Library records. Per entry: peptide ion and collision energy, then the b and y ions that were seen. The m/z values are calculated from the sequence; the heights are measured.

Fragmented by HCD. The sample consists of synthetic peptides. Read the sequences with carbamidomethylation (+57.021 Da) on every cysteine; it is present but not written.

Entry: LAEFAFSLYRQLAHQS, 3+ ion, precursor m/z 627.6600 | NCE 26
```
106.050 (10) <y1>
185.128 (380) <b2>
234.108 (30) <y2>
314.171 (130) <b3>
371.167 (60) <y3>
442.204 (50) <y4>
461.239 (30) <b4>
501.759 (30) <y8++>
532.277 (10) <b5>
558.301 (30) <y9++>
599.816 (130) <b10++>
601.817 (170) <y10++>
675.352 (300) <y11++>
710.870 (390) <y12++>
784.404 (550) <y13++>
839.448 (10) <y7>
848.926 (1000) <y14++>
884.444 (470) <y15++>
1002.512 (10) <y8>
1202.628 (10) <y10>
1326.684 (20) <b11>
```

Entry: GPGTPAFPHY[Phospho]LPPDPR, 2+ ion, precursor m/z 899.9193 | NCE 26
```
175.119 (30) <y1>
272.172 (1000) <y2>
581.304 (120) <y5>
586.268 (10) <y9++>
628.309 (50) <b7>
694.388 (10) <y6>
743.848 (170) <y12++>
822.882 (110) <y14++>
871.409 (10) <y15++>
1105.450 (10) <b10>
1171.530 (110) <y9>
1218.534 (80) <b11>
1318.598 (10) <y10>
1486.688 (30) <y12>
1527.667 (310) <b14>
```

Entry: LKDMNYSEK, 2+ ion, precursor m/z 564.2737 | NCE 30
```
147.113 (70) <y1>
242.186 (120) <b2>
276.155 (30) <y2>
357.213 (50) <b3>
363.187 (80) <y3>
507.732 (500) <y8++>
526.251 (60) <y4>
640.294 (70) <y5>
765.360 (10) <b6>
771.334 (160) <y6>
886.361 (1000) <y7>
981.435 (20) <b8>
1014.456 (100) <y8>
```

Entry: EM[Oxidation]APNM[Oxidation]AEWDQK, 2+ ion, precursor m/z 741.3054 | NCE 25
```
147.113 (90) <y1>
275.171 (190) <y2>
277.085 (250) <b2>
348.122 (220) <b3>
390.198 (210) <y3>
519.221 (10) <y8++>
559.218 (180) <b5>
567.748 (1000) <y9++>
576.278 (270) <y4>
603.266 (480) <y10++>
676.784 (40) <y11++>
705.320 (160) <y5>
776.357 (190) <y6>
906.333 (40) <b8>
923.393 (80) <y7>
1037.436 (70) <y8>
1092.412 (20) <b9>
1134.488 (540) <y9>
1205.526 (260) <y10>
1207.439 (30) <b10>
```